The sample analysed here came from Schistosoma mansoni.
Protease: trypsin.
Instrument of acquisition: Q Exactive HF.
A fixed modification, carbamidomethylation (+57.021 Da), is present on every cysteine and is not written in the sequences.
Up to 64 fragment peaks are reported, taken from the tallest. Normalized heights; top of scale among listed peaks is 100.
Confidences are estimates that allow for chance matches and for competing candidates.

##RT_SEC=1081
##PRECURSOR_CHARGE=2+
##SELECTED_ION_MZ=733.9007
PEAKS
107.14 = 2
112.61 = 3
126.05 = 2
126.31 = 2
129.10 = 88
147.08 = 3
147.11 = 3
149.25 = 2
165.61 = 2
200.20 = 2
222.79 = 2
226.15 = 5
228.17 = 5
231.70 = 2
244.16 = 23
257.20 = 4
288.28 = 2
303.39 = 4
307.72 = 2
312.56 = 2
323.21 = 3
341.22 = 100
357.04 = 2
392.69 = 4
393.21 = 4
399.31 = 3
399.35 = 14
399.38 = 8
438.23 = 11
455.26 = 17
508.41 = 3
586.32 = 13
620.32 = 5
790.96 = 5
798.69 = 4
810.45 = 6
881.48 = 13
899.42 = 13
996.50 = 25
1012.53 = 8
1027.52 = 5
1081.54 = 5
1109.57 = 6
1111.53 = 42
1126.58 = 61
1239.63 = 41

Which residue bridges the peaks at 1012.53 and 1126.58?
Gap 114.05: asparagine (N), residue mass 114.04.

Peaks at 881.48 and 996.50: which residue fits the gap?
A gap of 115.02 fits aspartate (D), residue mass 115.03.

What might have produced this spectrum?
{"VKKDDAQQVNPPK": "very high"}

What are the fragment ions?
129.10 = y1-H2O, 147.11 = y1, 226.15 = y2-H2O, 228.17 = b2, 244.16 = y2, 257.20 = internal-KK, 323.21 = y3-H2O, 341.22 = y3, 393.21 = b7²⁺, 438.23 = y4-NH3, 455.26 = y4, 586.32 = b5, 620.32 = y11²⁺, 810.45 = y7, 881.48 = y8, 996.50 = y9, 1012.53 = b9, 1109.57 = b10-NH3, 1111.53 = y10, 1126.58 = b10, 1239.63 = y11

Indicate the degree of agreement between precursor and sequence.
The m/z calculates to 733.9017, so the error is -1.4 ppm.

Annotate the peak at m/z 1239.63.
At m/z 1239.63 the ion is y11, which denotes the last 11 residues (KDDAQQVNPPK), charge 1+.